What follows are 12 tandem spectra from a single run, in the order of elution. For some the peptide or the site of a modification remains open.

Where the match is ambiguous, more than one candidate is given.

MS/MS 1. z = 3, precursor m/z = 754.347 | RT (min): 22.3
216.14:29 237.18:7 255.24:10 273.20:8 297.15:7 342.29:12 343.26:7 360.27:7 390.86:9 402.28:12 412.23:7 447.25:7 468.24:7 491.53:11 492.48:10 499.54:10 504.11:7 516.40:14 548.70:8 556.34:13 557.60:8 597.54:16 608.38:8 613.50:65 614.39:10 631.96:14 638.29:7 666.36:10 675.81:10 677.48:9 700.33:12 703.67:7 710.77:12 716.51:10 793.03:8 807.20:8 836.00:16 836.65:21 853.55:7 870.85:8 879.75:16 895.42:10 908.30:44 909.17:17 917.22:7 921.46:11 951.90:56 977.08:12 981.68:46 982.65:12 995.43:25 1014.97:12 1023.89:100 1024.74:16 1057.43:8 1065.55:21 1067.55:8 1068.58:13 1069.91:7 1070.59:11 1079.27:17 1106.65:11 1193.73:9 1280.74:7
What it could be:
  NTGSSGSSSFRPDSSGHGGNIRP (prob. 99%)
Modified residues: none
Explained intensity: 61%
Peptide ends: one end was not made by the enzyme
Fragment assignments: 216.14 is b2, 255.24 is b3-H2O or y2-NH3, 273.20 is b3, 342.29 is b4-H2O, 360.27 is b4, 447.25 is b5, 491.53 is y10++, 499.54 is y4, 504.11 is b6, 548.70 is y11++, 556.34 is y5, 597.54 is y12++, 613.50 is y6, 614.39 is y6 iso1, 631.96 is b13-H2O++, 836.00 is y16++, 853.55 is b18++, 879.75 is y17++, 895.42 is b10-NH3, 908.30 is y18++, 951.90 is y19++, 981.68 is y10, 982.65 is y10 iso1, 995.43 is b21++ or y20++, 1023.89 is y21++, 1068.58 is b11, 1193.73 is y12, 1280.74 is b13

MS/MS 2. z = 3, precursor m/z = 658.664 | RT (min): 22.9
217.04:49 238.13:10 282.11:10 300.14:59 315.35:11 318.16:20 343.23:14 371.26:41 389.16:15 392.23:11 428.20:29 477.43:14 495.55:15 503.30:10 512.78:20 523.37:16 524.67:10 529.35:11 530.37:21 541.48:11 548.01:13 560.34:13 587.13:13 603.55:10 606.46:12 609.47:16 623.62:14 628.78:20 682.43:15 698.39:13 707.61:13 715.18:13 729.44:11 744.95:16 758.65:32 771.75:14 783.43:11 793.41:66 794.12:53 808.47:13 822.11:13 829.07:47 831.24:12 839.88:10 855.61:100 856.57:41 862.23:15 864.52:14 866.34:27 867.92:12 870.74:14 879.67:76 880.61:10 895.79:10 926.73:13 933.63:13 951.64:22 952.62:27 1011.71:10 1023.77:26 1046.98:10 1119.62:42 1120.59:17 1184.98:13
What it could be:
  SETAPAETAAPAPVEKSPAK and a sodium ion in place of a proton (+21.982 Da), position not fixed by the fragments (prob. 90%)
Fragment assignments: 217.04 is b2, 300.14 is b3-H2O, 315.35 is y3, 318.16 is b3, 371.26 is b4-H2O, 389.16 is b4, 512.78 is y10++, 530.37 is y5, 548.01 is y11++, 560.34 is b12++, 744.95 is y15++, 758.65 is y7, 793.41 is y16++, 829.07 is y17++, 855.61 is y8, 856.57 is y8 iso1, 879.67 is y18++, 926.73 is y9, 951.64 is b10, 1023.77 is y10, 1119.62 is b12, 1120.59 is b12 iso1

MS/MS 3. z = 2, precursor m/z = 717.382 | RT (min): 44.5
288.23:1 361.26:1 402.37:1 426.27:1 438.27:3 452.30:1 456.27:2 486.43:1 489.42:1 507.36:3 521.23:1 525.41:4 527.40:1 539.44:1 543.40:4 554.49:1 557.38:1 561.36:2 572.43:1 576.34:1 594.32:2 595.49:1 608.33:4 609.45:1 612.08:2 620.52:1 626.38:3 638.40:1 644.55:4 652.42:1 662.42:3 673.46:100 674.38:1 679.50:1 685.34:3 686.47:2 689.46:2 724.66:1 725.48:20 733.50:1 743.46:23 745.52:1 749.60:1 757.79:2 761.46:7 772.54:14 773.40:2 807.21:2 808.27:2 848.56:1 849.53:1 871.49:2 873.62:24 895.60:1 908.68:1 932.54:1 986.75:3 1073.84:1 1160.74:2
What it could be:
  SSVSSLTVPSSNIR (prob. 99%)
Modified residues: none
Explained intensity: 67%
Peptide ends: one end was not made by the enzyme
Fragment assignments: 543.40 is b6-H2O, 561.36 is b6, 644.55 is b7-H2O, 662.42 is b7, 673.46 is y6, 674.38 is y6 iso1, 743.46 is b8-H2O, 761.46 is b8, 772.54 is y7, 773.40 is y7 iso1, 873.62 is y8, 986.75 is y9, 1160.74 is y11

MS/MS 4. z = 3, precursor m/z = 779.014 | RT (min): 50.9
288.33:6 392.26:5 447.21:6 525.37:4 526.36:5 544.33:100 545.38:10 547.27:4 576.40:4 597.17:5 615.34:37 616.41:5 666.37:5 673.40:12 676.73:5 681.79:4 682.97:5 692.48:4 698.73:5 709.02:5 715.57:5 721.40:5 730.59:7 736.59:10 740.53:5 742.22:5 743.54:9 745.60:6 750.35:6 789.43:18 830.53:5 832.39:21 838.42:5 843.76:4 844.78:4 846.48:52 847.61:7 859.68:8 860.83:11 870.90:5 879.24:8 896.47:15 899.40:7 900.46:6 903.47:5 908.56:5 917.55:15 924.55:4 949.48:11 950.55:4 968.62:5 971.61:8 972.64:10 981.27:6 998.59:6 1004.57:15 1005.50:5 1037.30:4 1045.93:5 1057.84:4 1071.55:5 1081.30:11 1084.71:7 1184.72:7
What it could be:
  INNC[Carbamidomethyl]KFDEYFSAGC[Propionamide]APGSQR (prob. 40%)
Fragment assignments: 447.21 is y4, 526.36 is y5-H2O, 544.33 is y5, 545.38 is y5 iso1, 576.40 is y11++, 615.34 is y6, 616.41 is y6 iso1, 666.37 is b10++, 736.59 is b12-H2O++, 745.60 is b12++, 789.43 is y7, 846.48 is y8, 847.61 is y8 iso1, 860.83 is b14++, 896.47 is b15++, 917.55 is y9, 1004.57 is y10, 1005.50 is y10 iso1, 1081.30 is b19++, 1184.72 is b9

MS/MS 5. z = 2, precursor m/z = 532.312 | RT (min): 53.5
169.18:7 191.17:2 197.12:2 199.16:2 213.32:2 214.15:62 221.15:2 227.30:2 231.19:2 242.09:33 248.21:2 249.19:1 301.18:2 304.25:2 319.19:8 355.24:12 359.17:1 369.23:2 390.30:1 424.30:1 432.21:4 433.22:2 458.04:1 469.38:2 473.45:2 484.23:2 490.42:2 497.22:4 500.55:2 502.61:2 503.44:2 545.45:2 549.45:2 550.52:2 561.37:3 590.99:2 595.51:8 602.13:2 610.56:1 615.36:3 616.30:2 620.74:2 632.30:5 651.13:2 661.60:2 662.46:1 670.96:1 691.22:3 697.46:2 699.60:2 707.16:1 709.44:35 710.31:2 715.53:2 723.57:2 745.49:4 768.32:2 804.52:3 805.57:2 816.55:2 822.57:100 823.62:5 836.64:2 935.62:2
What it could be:
  [Carbamidomethyl]-AILNYIATK (prob. 70%)
Fragment assignments: 214.15 is a2, 242.09 is b2, 248.21 is y2, 301.18 is y3-H2O, 319.19 is y3, 355.24 is b3, 432.21 is y4, 433.22 is y4 iso1, 469.38 is b4, 595.51 is y5, 615.36 is b5-NH3, 632.30 is b5, 709.44 is y6, 710.31 is y6 iso1, 745.49 is b6, 804.52 is y7-H2O, 816.55 is b7, 822.57 is y7, 823.62 is y7 iso1, 935.62 is y8

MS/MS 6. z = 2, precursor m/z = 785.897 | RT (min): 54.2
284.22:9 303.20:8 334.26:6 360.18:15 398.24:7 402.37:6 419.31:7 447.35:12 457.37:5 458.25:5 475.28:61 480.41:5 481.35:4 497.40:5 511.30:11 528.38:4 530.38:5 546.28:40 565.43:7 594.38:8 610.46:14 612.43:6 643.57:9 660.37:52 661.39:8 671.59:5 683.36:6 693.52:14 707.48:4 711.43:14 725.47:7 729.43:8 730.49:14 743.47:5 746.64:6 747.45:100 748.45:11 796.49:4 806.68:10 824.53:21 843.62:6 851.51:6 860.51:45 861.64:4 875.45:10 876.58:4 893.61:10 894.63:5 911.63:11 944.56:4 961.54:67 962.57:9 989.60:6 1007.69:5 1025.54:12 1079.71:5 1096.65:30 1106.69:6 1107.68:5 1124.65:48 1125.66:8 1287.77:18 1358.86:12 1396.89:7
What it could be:
  LVAYYTLSNAN[Deamidated]GQR (prob. 98%)
Modified residues: deamidation on N11
Explained intensity: 81%
Fragment assignments: 284.22 is b3, 303.20 is y2, 360.18 is y3, 419.31 is a4, 447.35 is b4, 457.37 is y4-H2O, 458.25 is y4-NH3, 475.28 is y4, 528.38 is y5-H2O, 546.28 is y5, 610.46 is b5, 660.37 is y6, 661.39 is y6 iso1, 683.36 is a6, 693.52 is b6-H2O, 711.43 is b6, 729.43 is y7-H2O or y13++, 747.45 is y7, 748.45 is y7 iso1, 796.49 is a7, 824.53 is b7, 860.51 is y8, 861.64 is y8 iso1, 893.61 is b8-H2O, 894.63 is b8-H2O iso1, 911.63 is b8, 944.56 is y9-NH3, 961.54 is y9, 962.57 is y9 iso1, 1007.69 is b9-H2O, 1025.54 is b9, 1079.71 is b10-NH3, 1096.65 is b10, 1106.69 is y10-H2O, 1124.65 is y10, 1125.66 is y10 iso1, 1287.77 is y11, 1358.86 is y12, 1396.89 is b13

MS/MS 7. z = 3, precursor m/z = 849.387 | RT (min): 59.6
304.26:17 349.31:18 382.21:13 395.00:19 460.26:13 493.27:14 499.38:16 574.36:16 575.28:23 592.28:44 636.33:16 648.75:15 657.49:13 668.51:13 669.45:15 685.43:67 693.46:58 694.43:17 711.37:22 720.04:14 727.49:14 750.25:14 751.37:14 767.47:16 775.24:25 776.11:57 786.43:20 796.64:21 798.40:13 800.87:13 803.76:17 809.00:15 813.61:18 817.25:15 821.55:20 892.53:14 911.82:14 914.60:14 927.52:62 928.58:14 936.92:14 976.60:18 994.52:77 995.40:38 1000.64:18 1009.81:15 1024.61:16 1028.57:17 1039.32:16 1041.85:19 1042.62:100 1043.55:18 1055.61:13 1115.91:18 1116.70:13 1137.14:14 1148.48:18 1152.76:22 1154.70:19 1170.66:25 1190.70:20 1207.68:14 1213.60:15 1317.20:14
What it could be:
  WKVDGVTQNSNFQN[Deamidated]SFTDQDSK (prob. 85%)
  WKVDGVTQNSN[Deamidated]FQNSFTDQDSK (prob. 5%)
The fragments leave the site open.
Modified residues: deamidation on N14
Explained intensity: 40%
Fragment assignments (top candidate): 349.31 is y3, 574.36 is y5-H2O, 592.28 is y5, 668.51 is b6-NH3, 685.43 is b6, 693.46 is y6, 694.43 is y6 iso1, 786.43 is b7, 817.25 is y14++, 914.60 is b8, 927.52 is y8, 928.58 is y8 iso1, 1000.64 is a9 or y18-H2O++, 1009.81 is y18++, 1024.61 is y9-H2O, 1028.57 is b9, 1042.62 is y9, 1043.55 is y9 iso1, 1170.66 is y10

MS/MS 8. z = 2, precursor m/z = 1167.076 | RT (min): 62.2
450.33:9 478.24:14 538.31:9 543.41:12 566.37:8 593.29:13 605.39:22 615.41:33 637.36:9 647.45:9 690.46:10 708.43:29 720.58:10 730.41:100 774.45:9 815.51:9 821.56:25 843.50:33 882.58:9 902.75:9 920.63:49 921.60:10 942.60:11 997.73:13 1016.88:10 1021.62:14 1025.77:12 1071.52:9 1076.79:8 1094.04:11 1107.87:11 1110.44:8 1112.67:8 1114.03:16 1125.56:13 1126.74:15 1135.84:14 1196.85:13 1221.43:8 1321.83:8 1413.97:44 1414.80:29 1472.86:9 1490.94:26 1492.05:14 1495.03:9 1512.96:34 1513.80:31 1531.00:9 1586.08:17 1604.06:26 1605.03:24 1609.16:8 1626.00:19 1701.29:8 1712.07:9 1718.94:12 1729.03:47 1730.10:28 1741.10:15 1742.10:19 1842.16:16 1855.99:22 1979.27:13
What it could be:
  AVGHLDDLPGTLSDLSDLHAHK with a sodium ion in place of a proton (+21.982 Da) (unlocalised) (prob. 90%)
Fragment assignments: 450.33 is a5, 478.24 is b5, 605.39 is y5, 615.41 is b6, 720.58 is y6, 730.41 is b7, 815.51 is a8, 843.50 is b8, 920.63 is y8, 921.60 is y8 iso1, 997.73 is b10, 1025.77 is b20++, 1413.97 is b14, 1414.80 is b14 iso1, 1472.86 is y14-H2O, 1490.94 is y14, 1492.05 is y14 iso1, 1604.06 is y15, 1605.03 is y15 iso1, 1718.94 is y16, 1729.03 is b17, 1730.10 is b17 iso1, 1842.16 is b18, 1855.99 is y17, 1979.27 is b19

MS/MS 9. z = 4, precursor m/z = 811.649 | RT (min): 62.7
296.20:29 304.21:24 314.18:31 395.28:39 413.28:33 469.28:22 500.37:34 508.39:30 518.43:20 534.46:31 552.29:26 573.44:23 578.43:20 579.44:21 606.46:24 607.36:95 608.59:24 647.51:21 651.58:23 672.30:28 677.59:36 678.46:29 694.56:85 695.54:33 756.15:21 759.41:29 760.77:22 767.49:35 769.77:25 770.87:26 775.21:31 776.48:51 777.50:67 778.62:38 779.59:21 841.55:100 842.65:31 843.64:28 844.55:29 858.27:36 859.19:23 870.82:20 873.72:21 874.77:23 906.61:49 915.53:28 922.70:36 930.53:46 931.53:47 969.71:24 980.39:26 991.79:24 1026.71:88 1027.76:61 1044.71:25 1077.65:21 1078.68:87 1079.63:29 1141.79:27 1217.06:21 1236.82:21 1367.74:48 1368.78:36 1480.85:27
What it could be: unassigned

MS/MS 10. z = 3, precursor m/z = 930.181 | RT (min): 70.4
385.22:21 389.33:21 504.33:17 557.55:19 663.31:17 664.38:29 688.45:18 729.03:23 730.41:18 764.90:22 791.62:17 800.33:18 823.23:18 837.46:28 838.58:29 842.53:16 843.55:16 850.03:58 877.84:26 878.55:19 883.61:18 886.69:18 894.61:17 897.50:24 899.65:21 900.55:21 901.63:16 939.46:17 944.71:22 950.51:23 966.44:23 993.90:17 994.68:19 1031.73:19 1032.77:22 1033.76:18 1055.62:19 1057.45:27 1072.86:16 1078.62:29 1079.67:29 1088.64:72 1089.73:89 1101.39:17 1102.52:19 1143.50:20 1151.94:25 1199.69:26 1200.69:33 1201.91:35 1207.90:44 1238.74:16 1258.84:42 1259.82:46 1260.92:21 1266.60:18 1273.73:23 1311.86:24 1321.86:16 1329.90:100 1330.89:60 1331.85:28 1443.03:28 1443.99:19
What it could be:
  GVVEVTHDLQKHLAGLGLTEAIDKNK at M+3 (prob. 90%)
  GVVEVTHDLQ[Deamidated]KHLAGLGLTEAIDKNK at M+2 (prob. 5%)
Deamidation and a 13C precursor both add about 1 Da.
Modified residues: none
Explained intensity: 39%
Fragment assignments (top candidate): 385.22 is b4, 389.33 is y3, 504.33 is y4, 688.45 is y6, 729.03 is b13++, 764.90 is b14++, 837.46 is b8, 900.55 is y8-H2O, 950.51 is b9, 1031.73 is y9, 1032.77 is y19++, 1078.62 is b10, 1088.64 is y10, 1101.39 is y20++, 1151.94 is y21++, 1201.91 is y11, 1258.84 is y12, 1329.90 is y13, 1330.89 is y13 iso1, 1443.03 is y14, 1443.99 is y14 iso1

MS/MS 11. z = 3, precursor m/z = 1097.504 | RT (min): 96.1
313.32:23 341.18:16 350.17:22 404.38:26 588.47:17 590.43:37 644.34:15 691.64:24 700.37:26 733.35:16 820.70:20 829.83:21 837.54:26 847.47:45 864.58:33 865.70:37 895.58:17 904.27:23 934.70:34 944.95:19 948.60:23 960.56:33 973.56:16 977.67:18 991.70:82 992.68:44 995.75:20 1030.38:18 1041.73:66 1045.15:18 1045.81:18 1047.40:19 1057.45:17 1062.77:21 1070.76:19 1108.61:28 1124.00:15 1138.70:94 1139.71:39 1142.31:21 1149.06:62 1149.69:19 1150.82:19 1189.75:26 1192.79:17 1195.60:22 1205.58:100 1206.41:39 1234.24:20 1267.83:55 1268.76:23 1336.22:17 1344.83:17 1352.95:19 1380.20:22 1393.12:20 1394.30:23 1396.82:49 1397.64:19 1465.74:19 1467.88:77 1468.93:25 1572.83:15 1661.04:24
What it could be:
  SGTIFDNFLITNDEAYAEEFGNETWGVTK + a sodium ion in place of a proton (+21.982 Da) (site open) (prob. 90%)
Fragment assignments: 404.38 is y4, 590.43 is y5, 691.64 is y6, 820.70 is y7, 864.58 is b8-H2O, 934.70 is y8, 977.67 is b9-H2O, 991.70 is y9, 992.68 is y9 iso1, 995.75 is b9, 1041.73 is y18++, 1108.61 is b10, 1138.70 is y10, 1139.71 is y10 iso1, 1150.82 is b20++, 1192.79 is b11-NH3, 1267.83 is y11, 1268.76 is y11 iso1, 1393.12 is y24++, 1396.82 is y12, 1397.64 is y12 iso1, 1467.88 is y13, 1468.93 is y13 iso1, 1572.83 is b28++ or b14-NH3, 1661.04 is b15

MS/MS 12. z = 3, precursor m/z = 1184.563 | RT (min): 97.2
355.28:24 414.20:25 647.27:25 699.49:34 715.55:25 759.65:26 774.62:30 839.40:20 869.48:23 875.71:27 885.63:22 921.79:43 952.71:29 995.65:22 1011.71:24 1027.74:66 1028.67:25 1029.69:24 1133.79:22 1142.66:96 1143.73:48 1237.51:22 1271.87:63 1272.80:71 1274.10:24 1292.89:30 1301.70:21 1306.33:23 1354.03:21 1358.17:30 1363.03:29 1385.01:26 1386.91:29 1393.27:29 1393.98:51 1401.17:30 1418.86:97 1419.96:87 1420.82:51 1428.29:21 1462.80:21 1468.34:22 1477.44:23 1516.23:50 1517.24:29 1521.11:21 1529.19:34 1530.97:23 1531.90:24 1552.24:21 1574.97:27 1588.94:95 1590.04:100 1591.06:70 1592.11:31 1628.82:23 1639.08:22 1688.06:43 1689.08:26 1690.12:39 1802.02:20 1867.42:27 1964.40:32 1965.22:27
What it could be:
  FQSSAVM[Oxidation]ALQEASEAYLVGLFEDTNLC[Carbamidomethyl]AIHAK and a sodium ion in place of a proton (+21.982 Da), position not fixed by the fragments (prob. 90%)
Fragment assignments: 355.28 is y3, 699.49 is y6, 759.65 is b14++, 1027.74 is y9, 1028.67 is y9 iso1, 1142.66 is y10, 1143.73 is y10 iso1, 1237.51 is y22++, 1271.87 is y11, 1393.27 is y25++, 1418.86 is y12, 1419.96 is y12 iso1, 1516.23 is y27++, 1531.90 is y13, 1552.24 is y28++, 1588.94 is y14 or b15, 1639.08 is y30++, 1688.06 is y15, 1689.08 is y15 iso1, 1964.40 is y17 or b18

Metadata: The biological source of the sample is Ovis aries. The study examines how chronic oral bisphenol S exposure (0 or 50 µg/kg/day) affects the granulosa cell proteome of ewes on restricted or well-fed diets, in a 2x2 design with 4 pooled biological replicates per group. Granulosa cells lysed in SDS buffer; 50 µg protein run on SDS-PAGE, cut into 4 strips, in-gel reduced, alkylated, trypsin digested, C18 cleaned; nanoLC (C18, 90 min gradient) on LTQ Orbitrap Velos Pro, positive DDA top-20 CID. Recorded for this sample: strain: Ile-de-France; material: granulosa cells from preovulatory follicles; fraction: gel band 3. Proteins were cut into peptides with trypsin. Run on LTQ Orbitrap Velos. MS2 resolution: low (0.5 m/z tolerance).